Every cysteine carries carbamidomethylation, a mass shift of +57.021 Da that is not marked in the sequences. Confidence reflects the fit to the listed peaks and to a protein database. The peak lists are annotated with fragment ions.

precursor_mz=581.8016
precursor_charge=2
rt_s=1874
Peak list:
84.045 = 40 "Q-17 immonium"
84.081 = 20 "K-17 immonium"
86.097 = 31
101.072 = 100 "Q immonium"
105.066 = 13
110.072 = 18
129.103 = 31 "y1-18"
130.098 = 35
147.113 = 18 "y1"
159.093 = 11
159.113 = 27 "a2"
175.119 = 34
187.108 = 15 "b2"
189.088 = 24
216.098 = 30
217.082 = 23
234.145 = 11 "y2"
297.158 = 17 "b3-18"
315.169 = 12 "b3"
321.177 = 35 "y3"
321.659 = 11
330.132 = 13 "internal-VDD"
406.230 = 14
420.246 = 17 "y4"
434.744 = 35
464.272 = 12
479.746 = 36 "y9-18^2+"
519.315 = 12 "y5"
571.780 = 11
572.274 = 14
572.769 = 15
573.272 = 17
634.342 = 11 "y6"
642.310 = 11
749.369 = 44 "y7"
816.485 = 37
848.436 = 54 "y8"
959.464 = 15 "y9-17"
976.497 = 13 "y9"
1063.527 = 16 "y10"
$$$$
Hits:
- VSQVDDVVSSK - high, 99%
Modified residues: none
Theoretical neutral mass: 1161.5877 Da
Explained intensity: 59%
Bond coverage: 10 of 10
Protein: Protein ELYS (AHCTF1, Q8WYP5)
Precursor neutral mass: 1161.589 Da

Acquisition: Organism of origin: Homo sapiens. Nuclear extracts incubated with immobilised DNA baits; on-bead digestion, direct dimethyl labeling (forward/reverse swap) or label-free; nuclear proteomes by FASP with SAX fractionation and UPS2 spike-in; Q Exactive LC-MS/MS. Sample details: method: label-free. How were the ions fragmented? By HCD.